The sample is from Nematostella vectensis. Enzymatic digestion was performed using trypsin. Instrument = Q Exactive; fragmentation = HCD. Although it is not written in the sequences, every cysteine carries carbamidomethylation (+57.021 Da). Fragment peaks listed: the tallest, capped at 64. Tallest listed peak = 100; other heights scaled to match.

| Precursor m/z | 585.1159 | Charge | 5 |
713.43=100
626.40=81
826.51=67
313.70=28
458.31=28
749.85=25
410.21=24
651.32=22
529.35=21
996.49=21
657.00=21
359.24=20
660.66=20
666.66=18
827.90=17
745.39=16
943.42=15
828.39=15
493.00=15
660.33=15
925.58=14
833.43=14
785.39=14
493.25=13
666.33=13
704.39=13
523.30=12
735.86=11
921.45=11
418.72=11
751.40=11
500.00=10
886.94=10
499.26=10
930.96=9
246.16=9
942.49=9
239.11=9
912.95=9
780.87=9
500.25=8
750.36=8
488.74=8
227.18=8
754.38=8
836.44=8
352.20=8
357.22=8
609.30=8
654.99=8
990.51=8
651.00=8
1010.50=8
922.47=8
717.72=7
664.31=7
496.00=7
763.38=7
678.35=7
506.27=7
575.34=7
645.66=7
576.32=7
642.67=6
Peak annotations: TH internal at 239.11 | y(2) at 246.16 | y(6)^2 at 313.70 | THI internal at 352.20 | y(7)^2 at 357.22 | y(3) at 359.24 | b(3) at 410.21 | y(4) at 458.31 | b(4)-NH3 at 506.27 | b(4) at 523.30 | y(5) at 529.35 | y(11)^2 at 575.34 | y(6) at 626.40 | b(17)^3 at 666.33 | b(17)^3+i at 666.66 | y(7) at 713.43 | y(20)^3 at 717.72 | y(21)^3 at 751.40 | b(13)^2 at 780.87 | y(8) at 826.51 | b(15)^2 at 886.94 | b(16)-H2O^2 at 921.45 | y(9) at 925.58
Peptide call: [Carbamyl]-KTHIFTGNTDQHHIVSHVISPAVIAR
Estimated confidence: good, 85%
Molecular formula: C129H205N41O37
Error: +0.4 ppm
Backbone bonds with an ion: 14 of 25
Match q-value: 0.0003
Protein: Uncharacterized protein (NEMVEDRAFT_v1g247592, A7SV43)
Protein positions: 910-935
Neutral mass: 2920.543 Da